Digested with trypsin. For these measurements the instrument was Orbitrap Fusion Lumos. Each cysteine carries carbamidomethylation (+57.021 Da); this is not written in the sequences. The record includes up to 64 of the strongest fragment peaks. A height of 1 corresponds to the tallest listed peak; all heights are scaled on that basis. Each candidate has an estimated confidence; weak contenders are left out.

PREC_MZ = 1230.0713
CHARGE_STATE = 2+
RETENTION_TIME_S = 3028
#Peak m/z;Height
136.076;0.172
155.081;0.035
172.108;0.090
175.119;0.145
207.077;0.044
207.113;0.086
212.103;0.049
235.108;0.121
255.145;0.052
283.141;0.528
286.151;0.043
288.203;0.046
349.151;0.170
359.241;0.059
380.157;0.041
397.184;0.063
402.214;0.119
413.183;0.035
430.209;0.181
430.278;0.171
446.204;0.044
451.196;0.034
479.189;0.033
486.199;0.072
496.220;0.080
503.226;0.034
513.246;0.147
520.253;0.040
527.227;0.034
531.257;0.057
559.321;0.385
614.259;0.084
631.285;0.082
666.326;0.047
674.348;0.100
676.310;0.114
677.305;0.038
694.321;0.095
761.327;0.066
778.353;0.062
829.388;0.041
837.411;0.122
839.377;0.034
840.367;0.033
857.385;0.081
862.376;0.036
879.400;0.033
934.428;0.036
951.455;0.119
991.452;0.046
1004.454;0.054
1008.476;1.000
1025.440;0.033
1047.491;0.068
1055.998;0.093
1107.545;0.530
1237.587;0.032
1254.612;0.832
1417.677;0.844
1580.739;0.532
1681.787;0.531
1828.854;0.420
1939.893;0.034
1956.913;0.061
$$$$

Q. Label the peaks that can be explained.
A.
- 175.119: y_1
- 288.203: y_2
- 359.241: y_3
- 430.278: y_4
- 559.321: y_5
- 674.348: y_6
- 837.411: y_7
- 951.455: y_8
- 1008.476: y_9
- 1107.545: y_10
- 1254.612: y_11
- 1417.677: y_12
- 1580.739: y_13
- 1681.787: y_14
- 1828.854: y_15
- 1956.913: y_16
- 1055.998: y_18^2+
- 235.108: b_2
- 349.151: b_3
- 446.204: b_4
- 503.226: b_5
- 631.285: b_6
- 778.353: b_7
- 879.400: b_8
- 934.428: y_8-NH3
- 991.452: y_9-NH3
- 1237.587: y_11-NH3
- 1939.893: y_16-NH3
- 1047.491: y_18-NH3^2+
- 486.199: b_5-NH3
- 614.259: b_6-NH3
- 761.327: b_7-NH3
- 862.376: b_8-NH3
- 1025.440: b_9-NH3
- 207.113: a_2
- 155.081: internal PG
- 212.103: internal NP
- 283.141: internal ANP
- 397.184: internal NPGQ
- 430.209: internal PGQF
- 531.257: internal PGQFT
- 694.321: internal PGQFTY
- 136.076: Imm-Y

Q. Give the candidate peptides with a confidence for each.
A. YANPGQFTYYFVGNYDEAALR, 99%